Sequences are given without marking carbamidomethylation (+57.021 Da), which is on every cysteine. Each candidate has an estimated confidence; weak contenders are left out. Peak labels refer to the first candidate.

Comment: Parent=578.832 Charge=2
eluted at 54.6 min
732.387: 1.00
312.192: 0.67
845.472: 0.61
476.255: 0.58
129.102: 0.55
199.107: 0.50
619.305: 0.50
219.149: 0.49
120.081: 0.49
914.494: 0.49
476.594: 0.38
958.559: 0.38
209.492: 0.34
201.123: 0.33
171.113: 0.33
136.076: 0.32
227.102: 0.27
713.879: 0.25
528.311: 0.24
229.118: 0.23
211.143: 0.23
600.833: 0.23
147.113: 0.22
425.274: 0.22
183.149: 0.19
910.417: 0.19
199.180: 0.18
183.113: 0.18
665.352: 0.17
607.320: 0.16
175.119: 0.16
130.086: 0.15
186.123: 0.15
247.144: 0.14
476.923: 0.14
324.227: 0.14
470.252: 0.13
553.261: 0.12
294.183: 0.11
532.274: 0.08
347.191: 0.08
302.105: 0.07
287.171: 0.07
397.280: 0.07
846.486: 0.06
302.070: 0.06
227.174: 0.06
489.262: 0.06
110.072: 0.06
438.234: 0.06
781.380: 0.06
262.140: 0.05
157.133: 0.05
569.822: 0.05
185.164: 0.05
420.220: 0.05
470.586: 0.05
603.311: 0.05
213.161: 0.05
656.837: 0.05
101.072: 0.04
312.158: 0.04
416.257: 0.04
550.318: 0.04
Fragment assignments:
- y1 +K, 147.113
- y3 +AE, 347.191
- y5 +GQ, 532.274
- y6 +S, 619.305
- y7 +I, 732.387
- y8 +I, 845.472
- y9 +L, 958.559
- y10^2+ +P, 528.311
- b2 +TP, 199.107
- b3 +L, 312.192
- b4 +I, 425.274
- y1-18, 129.102
- y1-17, 130.086
- b3-18, 294.183
- a2, 171.113
- a4, 397.280
- p-18^2+, 569.822
- internal PLI, 324.227
- imm Q, 101.072
What it could be:
#1 TPLIISGQAEK (firm)
Calculated mass: 1155.6499 Da
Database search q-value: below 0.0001
Protein's organism: Liquorilactobacillus hordei
Order not shown by the fragments: G7-Q8, A9-E10

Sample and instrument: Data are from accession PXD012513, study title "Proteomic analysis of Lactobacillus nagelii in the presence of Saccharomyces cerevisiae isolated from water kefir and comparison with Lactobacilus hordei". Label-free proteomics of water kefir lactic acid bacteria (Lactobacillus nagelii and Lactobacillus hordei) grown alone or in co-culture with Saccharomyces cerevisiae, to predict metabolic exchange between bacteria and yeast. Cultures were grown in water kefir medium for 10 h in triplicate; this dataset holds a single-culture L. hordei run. Cultures TCA-precipitated, acetone washed, urea lysis with glass-bead disruption, DTT reduction, chloroacetamide alkylation, trypsin digestion, C18 desalting; nanoLC C18 120 min gradient on Q Exactive HF, data-dependent HCD, label-free. Sample details: organism: Liquorilactobacillus hordei; strain: TMW 1.1822; material: whole culture cells; treatment: none (single culture); time: 10 hour; medium: water kefir medium. The digesting enzyme was trypsin. The instrument in this experiment was Q Exactive HF; ions were fragmented by HCD.